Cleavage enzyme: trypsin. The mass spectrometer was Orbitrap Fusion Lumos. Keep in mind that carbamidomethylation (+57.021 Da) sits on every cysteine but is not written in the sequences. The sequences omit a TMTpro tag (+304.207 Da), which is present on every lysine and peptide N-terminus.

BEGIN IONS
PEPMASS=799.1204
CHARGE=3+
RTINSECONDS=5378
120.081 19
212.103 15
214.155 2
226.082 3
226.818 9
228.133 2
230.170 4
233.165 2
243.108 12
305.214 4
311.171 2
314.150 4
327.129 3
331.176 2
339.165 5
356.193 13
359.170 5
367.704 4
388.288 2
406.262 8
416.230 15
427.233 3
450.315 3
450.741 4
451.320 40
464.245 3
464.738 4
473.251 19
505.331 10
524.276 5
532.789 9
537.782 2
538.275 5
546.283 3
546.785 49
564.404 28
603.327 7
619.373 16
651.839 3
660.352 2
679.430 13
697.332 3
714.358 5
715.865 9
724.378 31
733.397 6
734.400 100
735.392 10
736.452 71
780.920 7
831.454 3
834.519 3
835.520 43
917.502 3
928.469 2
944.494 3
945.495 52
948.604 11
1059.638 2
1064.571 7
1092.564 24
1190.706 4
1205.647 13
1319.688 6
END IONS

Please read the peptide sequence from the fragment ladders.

For precursor m/z 799.1204 and charge 3+: neutral mass 2394.339 Da.

y series | from C-terminus | start H2O + H+ (19.018):
y1 451.320: +432.302 = K(+304.21)
y2 564.404: +113.084 = L/I
y3 679.430: +115.026 = D
y4 736.452: +57.022 = G
y5 835.520: +99.068 = V
y6 948.604: +113.084 = L/I
y8 1190.706: +242.102 = a gap, perhaps N + Q
Interval from the last y ion to the full peptide (MH+): 1204.64 = a gap (residues unknown)

From a start of one proton (1.007), the b ions read from the N-terminal end:
b1 406.262: +405.255 = T with the terminal +304.21
b2 505.331: +99.069 = V
b3 619.373: +114.042 = N
b4 734.400: +115.027 = D
b5 831.454: +97.054 = P
b6 945.495: +114.041 = N
b7 1092.564: +147.069 = F
b8 1205.647: +113.083 = L/I
b9 1319.688: +114.041 = N

Across the two ladders, b 1319.688 to the complement of y 948.604: 128.06 = Q

The matched sequence, TVNDPNFLNQLVGDIK, has a theoretical mass of 2394.340 Da. The masses do not tell L from I, so that choice is not read from the ladders.

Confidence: high, 99%
Labelled peaks:
  451.32 y1+
  564.40 y2+
  679.43 y3+
  736.45 y4+
  835.52 y5+
  948.60 y6+
  1190.71 y8+
  406.26 b1+
  505.33 b2+
  619.37 b3+
  734.40 b4+
  831.45 b5+
  945.50 b6+
  1092.56 b7+
  1205.65 b8+
  1319.69 b9+
  1059.64 y7-NH3+
  928.47 b6-NH3+
  917.50 a6+
  1064.57 a7+
  212.10 int. PN
  228.13 int. LN
  243.11 int. NQ
  327.13 int. NDP
  356.19 int. LNQ
  359.17 int. PNF
  714.36 int. PNFLNQ
  120.08 F immonium
  305.21 cleaved tag